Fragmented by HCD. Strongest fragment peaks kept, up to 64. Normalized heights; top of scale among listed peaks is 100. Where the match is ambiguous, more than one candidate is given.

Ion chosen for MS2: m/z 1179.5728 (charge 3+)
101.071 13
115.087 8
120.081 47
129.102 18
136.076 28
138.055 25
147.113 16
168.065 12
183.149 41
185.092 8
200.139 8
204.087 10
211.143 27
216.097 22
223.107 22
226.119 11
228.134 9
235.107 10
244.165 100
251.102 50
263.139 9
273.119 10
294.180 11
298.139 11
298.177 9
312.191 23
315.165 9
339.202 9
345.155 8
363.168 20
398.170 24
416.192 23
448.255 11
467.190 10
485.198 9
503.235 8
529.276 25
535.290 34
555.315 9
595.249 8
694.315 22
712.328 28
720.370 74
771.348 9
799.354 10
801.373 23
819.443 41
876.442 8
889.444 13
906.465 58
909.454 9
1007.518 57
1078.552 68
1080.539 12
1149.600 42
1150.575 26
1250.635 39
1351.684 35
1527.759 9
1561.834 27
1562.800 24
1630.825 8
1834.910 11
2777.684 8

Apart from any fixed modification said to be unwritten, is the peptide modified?
No.

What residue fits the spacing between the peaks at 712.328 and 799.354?
Gap of 87.026 observed, consistent with residue mass 87.032 for serine (S).

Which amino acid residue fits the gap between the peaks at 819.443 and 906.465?
A gap of 87.022 fits serine (S), residue mass 87.032.

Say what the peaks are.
{"147.113": "y(1)", "244.165": "y(2)", "448.255": "y(4)", "535.290": "y(5)", "720.370": "y(7)", "819.443": "y(8)", "906.465": "y(9)", "1007.518": "y(10)", "1078.552": "y(11)", "1149.600": "y(12)", "1250.635": "y(13)", "1351.684": "y(14)", "1561.834": "y(16)", "251.102": "b(2)", "398.170": "b(3)", "485.198": "b(4)", "712.328": "b(6)", "799.354": "b(7)", "129.102": "y(1)-18", "889.444": "y(9)-17", "1630.825": "y(17)-18", "467.190": "b(4)-18", "595.249": "b(5)-18", "694.315": "b(6)-18", "223.107": "a(2)", "183.149": "int PL-28", "185.092": "int SP", "200.139": "int QV-28", "211.143": "int PL", "216.097": "int SQ", "228.134": "int QV", "235.107": "int FS", "273.119": "int GQS", "294.180": "int PLT-18", "298.177": "int SPL", "312.191": "int PLT", "315.165": "int SQV", "345.155": "int FSQ-18", "363.168": "int FSQ", "416.192": "int PFGN", "529.276": "int PFGNI", "555.315": "int PLTTAA", "101.071": "imm(Q)", "120.081": "imm(F)", "136.076": "imm(Y)"}

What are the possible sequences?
{"SYFSQVSSSSDPFGNIGQSPLTTAATSVGQSGFPK": "near certain"}

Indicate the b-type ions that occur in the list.
b2, b3, b4, b6 and b7.

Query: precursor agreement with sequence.
Compared with the calculated m/z (1179.5654), the error amounts to +6.3 ppm.

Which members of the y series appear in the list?
y1, y2, y4, y5, y7, y8, y9, y10, y11, y12, y13, y14 and y16.

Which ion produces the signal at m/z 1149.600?
Assignment for m/z 1149.600: y(12), i.e. the last 12 residues (AATSVGQSGFPK), charge 1+.